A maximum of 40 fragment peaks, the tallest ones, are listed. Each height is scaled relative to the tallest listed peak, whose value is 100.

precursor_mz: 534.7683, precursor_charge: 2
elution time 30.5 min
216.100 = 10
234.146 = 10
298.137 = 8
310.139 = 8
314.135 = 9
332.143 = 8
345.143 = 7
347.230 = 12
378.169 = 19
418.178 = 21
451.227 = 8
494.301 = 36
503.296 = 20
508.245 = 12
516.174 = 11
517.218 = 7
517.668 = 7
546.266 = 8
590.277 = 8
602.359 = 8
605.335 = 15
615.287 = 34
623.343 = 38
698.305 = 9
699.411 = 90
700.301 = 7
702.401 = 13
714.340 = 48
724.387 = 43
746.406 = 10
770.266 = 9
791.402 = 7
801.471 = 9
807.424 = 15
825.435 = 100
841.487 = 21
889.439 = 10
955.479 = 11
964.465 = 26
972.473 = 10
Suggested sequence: NETTEFLSK
Conf.: 99%
Other candidates: none in contention
Modifications: none; Calculated mass: 1067.5135 Da; Mass error: +8.0 ppm; Explained intensity: 40%; Bond coverage: 6 of 8; Source protein: Protein mono-ADP-ribosyltransferase PARP4 (PARP4, Q9UKK3); Species: Homo sapiens; Cleavage: one end was not made by the enzyme; Order not fixed by the main ion series: N1-E2, S8-K9
Matched peaks:
825.435 → y7
724.387 → y6
623.343 → y5
494.301 → y4
378.169 → internal-TEF
807.424 → y7-H2O
605.335 → y5-H2O
347.230 → y3
216.100 → a2
234.146 → y2
345.143 → b3

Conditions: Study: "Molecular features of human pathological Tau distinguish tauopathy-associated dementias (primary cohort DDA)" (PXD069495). Sample: Homo sapiens. Sample details: material: cerebral cortex; clinical group: Alzheimer disease; extract: sarkosyl-insoluble fraction. Proteins were cut into peptides with trypsin. Recorded on timsTOF Pro.